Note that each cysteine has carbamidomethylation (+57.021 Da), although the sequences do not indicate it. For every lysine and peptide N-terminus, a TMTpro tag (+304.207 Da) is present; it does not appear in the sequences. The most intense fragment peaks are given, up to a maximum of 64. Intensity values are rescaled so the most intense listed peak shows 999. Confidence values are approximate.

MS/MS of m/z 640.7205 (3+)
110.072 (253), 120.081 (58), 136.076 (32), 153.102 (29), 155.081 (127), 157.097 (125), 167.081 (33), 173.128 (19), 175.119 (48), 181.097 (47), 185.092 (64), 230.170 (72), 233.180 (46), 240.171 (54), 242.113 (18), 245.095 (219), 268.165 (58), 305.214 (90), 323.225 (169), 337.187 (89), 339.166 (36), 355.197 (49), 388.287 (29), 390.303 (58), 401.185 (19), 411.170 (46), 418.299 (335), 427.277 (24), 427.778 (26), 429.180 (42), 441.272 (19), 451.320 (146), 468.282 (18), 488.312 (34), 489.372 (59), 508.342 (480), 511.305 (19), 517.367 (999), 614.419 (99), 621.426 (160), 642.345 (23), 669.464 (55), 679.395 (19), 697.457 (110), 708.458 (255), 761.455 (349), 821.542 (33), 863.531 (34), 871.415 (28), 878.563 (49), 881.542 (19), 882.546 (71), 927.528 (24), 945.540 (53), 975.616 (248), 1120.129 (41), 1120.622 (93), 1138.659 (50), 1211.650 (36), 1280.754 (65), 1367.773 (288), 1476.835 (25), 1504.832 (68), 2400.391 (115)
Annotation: int. PG (155.081) | int. PS-CO (157.097) | int. PS-H2O (167.081) | int. PS (185.092) | int. SPG (242.113) | int. PM(+15.99) (245.095) | int. PGL (268.165) | whole tag (305.214) | int. PSPG (339.166) | int. SPGL (355.197) | a1 (390.303) | b1 (418.299) | int. PM(+15.99)PS (429.180) | y1 (451.320) | int. PGLSL (468.282) | y7(2+) (488.312) | a2 (489.372) | y2 (508.342) | b2 (517.367) | b3 (614.419) | y3 (621.426) | b4-CH4SO (697.457) | y4 (708.458) | b4 (761.455) | y5 (821.542) | y6 (878.563) | b6-CH4SO (881.542) | b6-H2O (927.528) | b6 (945.540) | y7 (975.616)
Possible peptides:
  LVPM(+15.99)PSPGLSLGK | near certain, 98%
Formula: C75[13C]14H152N16[15N]4O23S | Monoisotopic mass: 1919.1411 Da | Precursor mass error: -0.7 ppm | Protein: Short-chain specific acyl-CoA dehydrogenase, mitochondrial (ACADS, A0A9F5IRZ8) | Location: 180-192 | Neutral mass: 1919.140 Da

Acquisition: Taxon: Python bivittatus. Sample details: material: heart ventricle tissue; mixed: pooled feeding timepoints (TMT multiplex). Proteins were digested with trypsin. Acquisition instrument: Q Exactive HF-X. The software merged each recognised isotope cluster into one peak at charge 1.